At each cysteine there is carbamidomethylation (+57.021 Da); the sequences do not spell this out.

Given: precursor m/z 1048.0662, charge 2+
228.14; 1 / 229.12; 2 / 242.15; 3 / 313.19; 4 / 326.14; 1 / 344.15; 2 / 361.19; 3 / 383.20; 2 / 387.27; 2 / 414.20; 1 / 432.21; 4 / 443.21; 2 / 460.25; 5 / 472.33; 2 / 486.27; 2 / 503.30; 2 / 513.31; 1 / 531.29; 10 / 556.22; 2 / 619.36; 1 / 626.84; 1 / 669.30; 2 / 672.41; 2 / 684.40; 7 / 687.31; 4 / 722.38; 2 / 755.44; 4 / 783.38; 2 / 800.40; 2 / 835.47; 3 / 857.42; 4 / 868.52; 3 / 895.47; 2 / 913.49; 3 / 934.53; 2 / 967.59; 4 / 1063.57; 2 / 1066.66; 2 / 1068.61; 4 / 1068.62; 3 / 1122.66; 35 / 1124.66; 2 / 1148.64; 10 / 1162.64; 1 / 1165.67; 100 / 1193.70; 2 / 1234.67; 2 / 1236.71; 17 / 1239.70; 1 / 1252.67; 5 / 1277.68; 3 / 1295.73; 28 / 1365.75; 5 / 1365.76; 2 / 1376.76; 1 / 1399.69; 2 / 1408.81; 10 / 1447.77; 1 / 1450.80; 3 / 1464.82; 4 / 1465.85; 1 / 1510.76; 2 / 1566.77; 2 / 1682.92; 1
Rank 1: EGVQCLIGN[+0.9840]GVVLAPDALLR [0.40]
Fragment annotation: 472.33 = y4, 684.40 = y6 +PD, 755.44 = y7 +A, 868.52 = y8 +L, 967.59 = y9 +V, 1066.66 = y10 +V, 1295.73 = y13 +GN[+0.9840]G, 1408.81 = y14 +I, 414.20 = b4, 687.31 = b6 +CL, 800.40 = b7 +I, 857.42 = b8 +G, 556.22 = b5-H2O, 669.30 = b6-H2O

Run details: Organism(s): Pseudomonas aeruginosa BWHPSA046. Peptides were generated by digestion with trypsin. Instrument used: Q Exactive Plus. Fragment peaks have been charge-reduced to 1+ wherever their charge could be determined.